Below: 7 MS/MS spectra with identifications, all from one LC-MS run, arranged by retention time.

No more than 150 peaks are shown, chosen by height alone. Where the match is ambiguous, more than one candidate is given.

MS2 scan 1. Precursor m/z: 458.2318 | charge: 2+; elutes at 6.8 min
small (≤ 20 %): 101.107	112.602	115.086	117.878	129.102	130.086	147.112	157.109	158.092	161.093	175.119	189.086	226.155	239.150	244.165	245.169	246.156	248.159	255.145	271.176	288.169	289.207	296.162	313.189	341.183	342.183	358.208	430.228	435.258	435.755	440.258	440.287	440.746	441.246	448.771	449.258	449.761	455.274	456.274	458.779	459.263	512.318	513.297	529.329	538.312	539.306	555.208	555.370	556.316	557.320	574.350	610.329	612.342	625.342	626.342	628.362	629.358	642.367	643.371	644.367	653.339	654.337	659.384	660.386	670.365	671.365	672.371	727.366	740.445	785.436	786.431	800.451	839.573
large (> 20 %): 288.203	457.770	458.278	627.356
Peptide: STDHNITK
How sure: 0.90
Cleavages seen: 5 of 7; Observed mass: 914.449 Da; Residues the ladder does not order: S1-T2, H4-N5
Annotation:
Imm-K 101.107
y1-H2O 129.102
y1-NH3 130.086
y1 147.112
a2 161.093
b2 189.086
y2 248.159
b5 555.208
y5 612.342
y6 727.366

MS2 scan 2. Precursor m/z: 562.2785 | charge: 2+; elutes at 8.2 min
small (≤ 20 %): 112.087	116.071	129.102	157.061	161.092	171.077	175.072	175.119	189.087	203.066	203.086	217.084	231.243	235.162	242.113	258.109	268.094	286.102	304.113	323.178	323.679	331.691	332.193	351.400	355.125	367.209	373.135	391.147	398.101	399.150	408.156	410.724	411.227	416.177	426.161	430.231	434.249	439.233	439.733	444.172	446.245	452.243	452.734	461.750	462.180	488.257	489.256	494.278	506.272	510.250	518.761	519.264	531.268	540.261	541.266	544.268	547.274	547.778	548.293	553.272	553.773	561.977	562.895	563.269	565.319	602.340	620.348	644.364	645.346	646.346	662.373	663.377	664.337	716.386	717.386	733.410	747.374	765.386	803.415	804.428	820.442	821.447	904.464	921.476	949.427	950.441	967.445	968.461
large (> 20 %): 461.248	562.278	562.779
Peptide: SDTSAPAYRR
How sure: 0.99
Cleavages seen: 8 of 9; Observed mass: 1122.542 Da; Residues the ladder does not order: Y8-R9
Annotation:
Imm-R-NH3 112.087
TS-CO internal 161.092
TS-H2O internal 171.077
a2 175.072
y1 175.119
TS internal 189.087
b2 203.066
DT internal 217.084
b3-H2O 286.102
b3 304.113
y5-NH3²⁺ 323.178
y5-NH3²⁺ M+1 323.679
y5²⁺ 331.691
y5²⁺ M+1 332.193
y6²⁺ 367.209
b4-H2O 373.135
b4 391.147
y7²⁺ 410.724
y7²⁺ M+1 411.227
b5-H2O 444.172
y8-H2O²⁺ 452.243
y8-NH3²⁺ 452.734
y8²⁺ 461.248
y8²⁺ M+1 461.750
b5 462.180
y3 494.278
y9-NH3²⁺ 510.250
y9²⁺ 518.761
y9²⁺ M+1 519.264
y4-NH3 548.293
precursor-H2O²⁺ 553.272
precursor-H2O²⁺ M+1 553.773
precursor²⁺ 562.278
precursor²⁺ M+1 562.779
y4 565.319
y5-NH3 645.346
y5-NH3 M+1 646.346
y5 662.373
y5 M+1 663.377
y6-NH3 716.386
y6-NH3 M+1 717.386
y6 733.410
y7-NH3 803.415
y7 820.442
y7 M+1 821.447
y8-NH3 904.464

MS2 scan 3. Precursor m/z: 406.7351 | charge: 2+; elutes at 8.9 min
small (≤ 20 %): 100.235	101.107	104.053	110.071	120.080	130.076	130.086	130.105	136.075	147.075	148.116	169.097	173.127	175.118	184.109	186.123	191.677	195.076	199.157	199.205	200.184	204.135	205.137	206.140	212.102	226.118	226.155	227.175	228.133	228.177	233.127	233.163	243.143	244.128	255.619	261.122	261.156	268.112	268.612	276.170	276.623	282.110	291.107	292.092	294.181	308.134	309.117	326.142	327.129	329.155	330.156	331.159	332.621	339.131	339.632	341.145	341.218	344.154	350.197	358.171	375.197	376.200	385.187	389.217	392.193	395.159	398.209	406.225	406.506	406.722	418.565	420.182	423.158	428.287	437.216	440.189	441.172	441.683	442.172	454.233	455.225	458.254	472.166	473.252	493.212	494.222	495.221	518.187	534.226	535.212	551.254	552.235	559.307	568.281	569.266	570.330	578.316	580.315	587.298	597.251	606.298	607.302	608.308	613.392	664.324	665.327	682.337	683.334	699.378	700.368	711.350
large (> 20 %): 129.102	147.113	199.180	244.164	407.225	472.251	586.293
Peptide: LINPNNK
How sure: 0.99
Cleavages seen: 6 of 6; Observed mass: 811.456 Da; Residues the ladder does not order: none
Annotation:
Imm-K 101.107
y1-H2O 129.102
y1-NH3 130.086
y1-H2O M+1 130.105
y1 147.113
y1 M+1 148.116
NP-CO internal 184.109
a2 199.180
a2 M+1 200.184
NP internal 212.102
b2 227.175
IN internal 228.133
b2 M+1 228.177
y2-H2O 243.143
y2-NH3 244.128
y2 261.156
b3 341.218
y3-NH3 358.171
y3 375.197
y3 M+1 376.200
NPNN internal 440.189
y4-NH3 455.225
y4 472.251
y4 M+1 473.252
y5-NH3 569.266
y5 586.293
y5 M+1 587.298
y6 699.378

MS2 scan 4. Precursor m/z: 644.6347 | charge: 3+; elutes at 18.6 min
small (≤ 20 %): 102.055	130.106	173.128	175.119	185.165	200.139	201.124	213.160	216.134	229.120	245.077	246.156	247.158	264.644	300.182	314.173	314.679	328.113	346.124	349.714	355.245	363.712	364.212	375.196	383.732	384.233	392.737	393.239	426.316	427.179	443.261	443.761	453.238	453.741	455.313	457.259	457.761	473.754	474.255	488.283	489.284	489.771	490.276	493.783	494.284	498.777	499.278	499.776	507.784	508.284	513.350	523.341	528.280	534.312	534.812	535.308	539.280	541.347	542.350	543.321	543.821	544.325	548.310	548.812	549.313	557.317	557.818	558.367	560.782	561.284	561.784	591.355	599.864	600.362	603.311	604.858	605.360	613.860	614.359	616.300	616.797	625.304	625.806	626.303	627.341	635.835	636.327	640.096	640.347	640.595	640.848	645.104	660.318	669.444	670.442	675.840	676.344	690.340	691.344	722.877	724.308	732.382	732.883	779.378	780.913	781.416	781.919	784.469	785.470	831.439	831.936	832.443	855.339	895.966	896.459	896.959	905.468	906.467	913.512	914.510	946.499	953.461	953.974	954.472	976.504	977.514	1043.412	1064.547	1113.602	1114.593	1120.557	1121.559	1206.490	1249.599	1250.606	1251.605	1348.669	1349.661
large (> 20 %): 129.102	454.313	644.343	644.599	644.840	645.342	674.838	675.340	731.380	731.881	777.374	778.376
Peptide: HRPHVVYGMMGCMAQSK
How sure: 0.90
Cleavages seen: 7 of 16; Observed mass: 1930.882 Da; Residues the ladder does not order: H1-H4, G11-K17
Annotation:
y1-H2O 129.102
y1-H2O M+1 130.106
y2-H2O 216.134
b4²⁺ 264.644
b5²⁺ 314.173
b6²⁺ 363.712
b6²⁺ M+1 364.212
b8²⁺ 473.754
b8²⁺ M+1 474.255
b4 528.280
b9²⁺ 539.280
b5 627.341
y7 724.308
y8 855.339
b8 946.499
y10 1043.412
y11 1206.490
Probable co-eluting peptide: RVVVSKDETVIVEGSAKSSDIEAR (4+), giving y1 175.119, y2 246.156, b3 355.245, y3 375.196, b4 454.313, y4 488.283, b5 541.347, y5 603.311, b6 669.444, y6 690.340, y7 777.374, b7 784.469, y8 905.468, b8 913.512, y9 976.504, y11 1120.557, y12 1249.599, y13 1348.669

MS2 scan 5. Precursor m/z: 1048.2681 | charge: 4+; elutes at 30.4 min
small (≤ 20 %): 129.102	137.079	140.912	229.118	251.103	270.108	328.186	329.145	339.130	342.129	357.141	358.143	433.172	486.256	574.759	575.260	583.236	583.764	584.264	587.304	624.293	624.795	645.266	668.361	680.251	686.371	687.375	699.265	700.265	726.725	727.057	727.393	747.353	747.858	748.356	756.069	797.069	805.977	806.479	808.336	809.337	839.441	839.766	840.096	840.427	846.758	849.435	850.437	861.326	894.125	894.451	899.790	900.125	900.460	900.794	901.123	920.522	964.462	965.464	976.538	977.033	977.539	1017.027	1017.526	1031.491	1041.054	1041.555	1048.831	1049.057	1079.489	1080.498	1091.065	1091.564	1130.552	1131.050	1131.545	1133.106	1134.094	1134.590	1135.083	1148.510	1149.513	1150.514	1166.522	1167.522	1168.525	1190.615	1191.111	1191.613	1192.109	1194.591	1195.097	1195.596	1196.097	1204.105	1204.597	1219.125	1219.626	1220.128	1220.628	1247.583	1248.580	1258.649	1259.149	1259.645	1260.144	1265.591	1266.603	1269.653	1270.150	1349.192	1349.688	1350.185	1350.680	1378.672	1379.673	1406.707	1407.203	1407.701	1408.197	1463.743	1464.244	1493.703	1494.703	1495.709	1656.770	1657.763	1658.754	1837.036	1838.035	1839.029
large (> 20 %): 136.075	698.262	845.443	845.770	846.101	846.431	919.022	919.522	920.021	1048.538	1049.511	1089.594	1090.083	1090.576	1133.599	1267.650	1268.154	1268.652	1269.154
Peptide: KLDETVYDDSVLDYPGDSPEDPEPLLIHRESYNLKK
How sure: 0.99
Cleavages seen: 19 of 35; Observed mass: 4189.043 Da; Residues the ladder does not order: K1-E4, P22-E23, P24-K36
Annotation:
y1-H2O 129.102
Imm-Y 136.075
Imm-Y M+1 137.079
LD internal 229.118
SY internal 251.103
PGD internal 270.108
VLD internal 328.186
PED internal 342.129
PGDS internal 357.141
PGDS internal M+1 358.143
DYPG internal 433.172
b4 486.256
b10-H2O²⁺ 574.759
b10-H2O²⁺ M+1 575.260
PGDSPE internal 583.236
b10²⁺ 583.764
b10²⁺ M+1 584.264
b5 587.304
b11-H2O²⁺ 624.293
b11-H2O²⁺ M+1 624.795
b6-H2O 668.361
b6 686.371
b6 M+1 687.375
y18³⁺ 726.725
y18³⁺ M+1 727.057
y18³⁺ M+2 727.393
b13²⁺ 747.353
b13²⁺ M+1 747.858
b13²⁺ M+2 748.356
y13²⁺ 805.977
y13²⁺ M+1 806.479
y22³⁺ 845.443
b7 849.435
b7 M+1 850.437
y23³⁺ 899.790
y23³⁺ M+1 900.125
y23³⁺ M+2 900.460
y23³⁺ M+3 900.794
y15²⁺ 919.022
y15²⁺ M+1 919.522
y15²⁺ M+2 920.021
y15²⁺ M+3 920.522
b8 964.462
b8 M+1 965.464
y16²⁺ 976.538
y16²⁺ M+1 977.033
y16²⁺ M+2 977.539
y17²⁺ 1041.054
y17²⁺ M+1 1041.555
b9 1079.489
b9 M+1 1080.498
y18²⁺ 1089.594
y19²⁺ 1133.106
y19²⁺ M+1 1133.599
y19²⁺ M+2 1134.094
y19²⁺ M+3 1134.590
b10-H2O 1148.510
b10-H2O M+1 1149.513
b10-H2O M+2 1150.514
b10 1166.522
b10 M+1 1167.522
b10 M+2 1168.525
y20²⁺ 1190.615
y20²⁺ M+1 1191.111
y20²⁺ M+2 1191.613
y20²⁺ M+3 1192.109
y21²⁺ 1219.125
y21²⁺ M+1 1219.626
y21²⁺ M+2 1220.128
y21²⁺ M+3 1220.628
b11-H2O 1247.583
b11-H2O M+1 1248.580
y22-H2O²⁺ 1258.649
y22-NH3²⁺ 1259.149
y22-NH3²⁺ M+1 1259.645
y22-NH3²⁺ M+2 1260.144
b11 1265.591
b11 M+1 1266.603
y22²⁺ 1267.650
y22²⁺ M+1 1268.154
y22²⁺ M+2 1268.652
y22²⁺ M+3 1269.154
y23²⁺ 1349.192
y23²⁺ M+1 1349.688
y23²⁺ M+2 1350.185
a12 1350.680
b12 1378.672
b12 M+1 1379.673
y24²⁺ 1406.707
y24²⁺ M+1 1407.203
y24²⁺ M+2 1407.701
y24²⁺ M+3 1408.197
b13 1493.703
b13 M+1 1494.703
b13 M+2 1495.709
b14 1656.770
b14 M+1 1657.763
b14 M+2 1658.754
y15 1837.036
y15 M+1 1838.035
y15 M+2 1839.029

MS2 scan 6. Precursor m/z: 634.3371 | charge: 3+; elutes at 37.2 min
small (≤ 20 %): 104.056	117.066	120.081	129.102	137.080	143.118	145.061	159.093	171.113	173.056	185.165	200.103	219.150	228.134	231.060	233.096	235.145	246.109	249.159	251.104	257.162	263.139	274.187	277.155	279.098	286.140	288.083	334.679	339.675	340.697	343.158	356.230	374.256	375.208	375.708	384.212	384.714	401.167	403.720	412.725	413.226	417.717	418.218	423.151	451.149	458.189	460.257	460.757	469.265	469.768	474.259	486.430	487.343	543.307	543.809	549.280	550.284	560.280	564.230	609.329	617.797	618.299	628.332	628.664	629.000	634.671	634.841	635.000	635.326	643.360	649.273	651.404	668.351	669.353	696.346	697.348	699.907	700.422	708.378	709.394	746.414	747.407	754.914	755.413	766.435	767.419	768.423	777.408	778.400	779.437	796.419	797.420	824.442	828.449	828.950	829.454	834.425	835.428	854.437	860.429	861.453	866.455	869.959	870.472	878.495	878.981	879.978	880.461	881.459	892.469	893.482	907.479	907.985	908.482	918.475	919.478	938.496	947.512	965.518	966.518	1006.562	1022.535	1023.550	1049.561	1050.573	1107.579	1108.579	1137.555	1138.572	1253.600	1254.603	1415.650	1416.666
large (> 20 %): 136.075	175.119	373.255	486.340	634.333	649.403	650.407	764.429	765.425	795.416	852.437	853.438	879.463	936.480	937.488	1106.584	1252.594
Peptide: SGTFRFVGLGDDYLVVR
How sure: 0.99
Cleavages seen: 16 of 16; Observed mass: 1899.989 Da; Residues the ladder does not order: none
Annotation:
a2 117.066
Imm-F 120.081
Imm-Y 136.075
Imm-Y M+1 137.080
GL-CO internal 143.118
b2 145.061
GL internal 171.113
GD internal 173.056
y1 175.119
GLG internal 228.134
DD internal 231.060
b3 246.109
YL-CO internal 249.159
DY-CO internal 251.104
y2-NH3 257.162
y2 274.187
YL internal 277.155
DY internal 279.098
LGD internal 286.140
GDD internal 288.083
b6-H2O²⁺ 339.675
GLGD internal 343.158
y3-NH3 356.230
y3 373.255
y3 M+1 374.256
LGDD internal 401.167
b8-H2O²⁺ 417.717
b8-H2O²⁺ M+1 418.218
GDDY internal 451.149
b9-H2O²⁺ 474.259
y4 486.340
y4 M+1 487.343
b5 549.280
b5 M+1 550.284
b11-H2O²⁺ 560.280
b12-H2O²⁺ 617.797
b12-H2O²⁺ M+1 618.299
precursor-H2O³⁺ 628.332
precursor-NH3³⁺ 628.664
precursor-NH3³⁺ M+1 629.000
precursor³⁺ 634.333
precursor³⁺ M+1 634.671
precursor³⁺ M+2 635.000
y5 649.403
y5 M+1 650.407
y5 M+2 651.404
y12-NH3²⁺ 668.351
b6 696.346
b6 M+1 697.348
y6-H2O 746.414
y6-NH3 747.407
y13²⁺ 754.914
y13²⁺ M+1 755.413
y6 764.429
y6 M+1 765.425
y6 M+2 766.435
a7 767.419
a7 M+1 768.423
b7-H2O 777.408
b7 795.416
b7 M+1 796.419
b7 M+2 797.420
a8 824.442
y14²⁺ 828.449
y14²⁺ M+1 828.950
y14²⁺ M+2 829.454
b8-H2O 834.425
b8-H2O M+1 835.428
b8 852.437
b8 M+1 853.438
b8 M+2 854.437
y7-H2O 861.453
y15-H2O²⁺ 869.959
y15²⁺ 878.981
y7 879.463
y7 M+1 880.461
y7 M+2 881.459
y16²⁺ 907.479
y16²⁺ M+1 907.985
y16²⁺ M+2 908.482
y8-H2O 918.475
y8-H2O M+1 919.478
y8 936.480
y8 M+1 937.488
y8 M+2 938.496
b9-H2O 947.512
b9 965.518
b9 M+1 966.518
b10 1022.535
y9 1049.561
y9 M+1 1050.573
y10 1106.584
y10 M+1 1107.579
y10 M+2 1108.579
b12 1252.594
b12 M+1 1253.600
b12 M+2 1254.603
b13 1415.650
b13 M+1 1416.666

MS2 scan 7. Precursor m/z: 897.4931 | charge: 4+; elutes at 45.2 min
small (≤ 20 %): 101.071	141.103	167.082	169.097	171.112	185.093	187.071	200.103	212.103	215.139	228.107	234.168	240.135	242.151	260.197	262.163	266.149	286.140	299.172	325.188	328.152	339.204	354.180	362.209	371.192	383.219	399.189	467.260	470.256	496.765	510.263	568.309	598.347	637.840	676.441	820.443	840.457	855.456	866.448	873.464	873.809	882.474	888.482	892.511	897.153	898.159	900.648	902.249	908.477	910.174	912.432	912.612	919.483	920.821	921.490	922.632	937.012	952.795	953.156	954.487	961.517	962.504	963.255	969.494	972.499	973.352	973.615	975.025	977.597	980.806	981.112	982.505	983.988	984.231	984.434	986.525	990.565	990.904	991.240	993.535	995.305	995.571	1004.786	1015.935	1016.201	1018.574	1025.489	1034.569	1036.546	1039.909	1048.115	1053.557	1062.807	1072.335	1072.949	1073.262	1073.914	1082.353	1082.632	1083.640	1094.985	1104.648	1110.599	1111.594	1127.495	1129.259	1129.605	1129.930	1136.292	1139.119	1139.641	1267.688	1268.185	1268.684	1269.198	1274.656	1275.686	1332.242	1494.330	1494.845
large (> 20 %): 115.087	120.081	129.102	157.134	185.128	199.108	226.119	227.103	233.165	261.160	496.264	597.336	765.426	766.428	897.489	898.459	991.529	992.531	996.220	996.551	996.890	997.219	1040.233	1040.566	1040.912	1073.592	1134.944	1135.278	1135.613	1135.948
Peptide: AIGEVMPNLKGSLNGASFRVPTPTGSLTDFVAVLK
How sure: 0.90
Cleavages seen: 11 of 34; Observed mass: 3585.943 Da; Residues the ladder does not order: A1-I2, P7-K10, S12-L13, N14-L27, T28-D29, F30-V33, L34-K35
Annotation:
Imm-F 120.081
y1-H2O 129.102
a2 157.134
b2 185.128
b3 242.151
y2 260.197
GEV internal 286.140
PNL internal 325.188
b4 371.192
b5 470.256
PNLKGS internal 597.336
y6 676.441
y8 892.511
precursor⁴⁺ 897.489
y29³⁺ 996.220
y29³⁺ M+1 996.551
y29³⁺ M+2 996.890
y29³⁺ M+3 997.219
b10-NH3 1036.546
y30³⁺ 1039.909
b11 1110.599
b11 M+1 1111.594
y33³⁺ 1134.944
y33³⁺ M+1 1135.278
y33³⁺ M+2 1135.613
y33³⁺ M+3 1135.948
y22²⁺ 1139.119
y25²⁺ 1267.688
y25²⁺ M+1 1268.185
y25²⁺ M+2 1268.684

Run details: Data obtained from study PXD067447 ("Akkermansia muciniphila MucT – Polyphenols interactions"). The biological source of the sample is Akkermansia muciniphila ATCC BAA-835. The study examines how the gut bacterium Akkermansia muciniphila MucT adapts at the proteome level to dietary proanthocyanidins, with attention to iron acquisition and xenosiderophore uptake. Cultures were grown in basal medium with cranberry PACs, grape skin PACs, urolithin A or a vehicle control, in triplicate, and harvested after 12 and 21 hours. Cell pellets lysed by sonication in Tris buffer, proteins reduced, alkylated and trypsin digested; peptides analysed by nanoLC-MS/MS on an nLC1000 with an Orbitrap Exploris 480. Experimental condition: strain: MucT (ATCC BAA-835); material: cells; medium: basal medium; treatment: vehicle control; time: 21 h. Protease used: trypsin. Peptides were fragmented with HCD and the spectra were recorded on Orbitrap Exploris 480.